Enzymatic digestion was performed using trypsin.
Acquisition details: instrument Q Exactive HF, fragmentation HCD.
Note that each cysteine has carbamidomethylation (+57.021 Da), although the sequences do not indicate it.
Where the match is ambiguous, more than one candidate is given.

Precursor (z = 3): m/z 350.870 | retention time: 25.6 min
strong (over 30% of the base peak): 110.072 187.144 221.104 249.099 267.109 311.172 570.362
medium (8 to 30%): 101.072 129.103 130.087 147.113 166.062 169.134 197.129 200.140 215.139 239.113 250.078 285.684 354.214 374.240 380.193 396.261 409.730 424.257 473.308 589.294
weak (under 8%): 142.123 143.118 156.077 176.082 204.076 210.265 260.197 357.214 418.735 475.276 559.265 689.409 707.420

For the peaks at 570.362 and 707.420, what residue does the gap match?
The gap is 137.058, which matches histidine (H), residue mass 137.059.

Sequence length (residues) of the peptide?
Peptide length = 9 residues.

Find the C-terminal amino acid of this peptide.
It is lysine (K).

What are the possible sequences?
#1 TIQ[Deamidated]HPVNIK (prob. 99%)

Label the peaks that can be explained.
{"110.07": "imm(H)", "129.10": "y1-H2O", "130.09": "y1-NH3", "147.11": "y1", "187.14": "a2", "197.13": "b2-H2O", "215.14": "b2", "239.11": "internal Q[Deamidated]H-CO", "260.20": "y2", "267.11": "internal Q[Deamidated]H", "285.68": "y5++", "311.17": "internal PVN", "354.21": "y6++", "357.21": "y3-NH3", "374.24": "y3", "380.19": "internal IQ[Deamidated]H", "418.74": "y7++", "424.26": "internal PVNI", "473.31": "y4", "475.28": "y8++", "570.36": "y5", "707.42": "y6"}

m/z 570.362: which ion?
That's y5 at m/z 570.362, in other words the last 5 residues (PVNIK), charge 1+.

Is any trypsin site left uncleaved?
No, none.

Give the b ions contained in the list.
b2.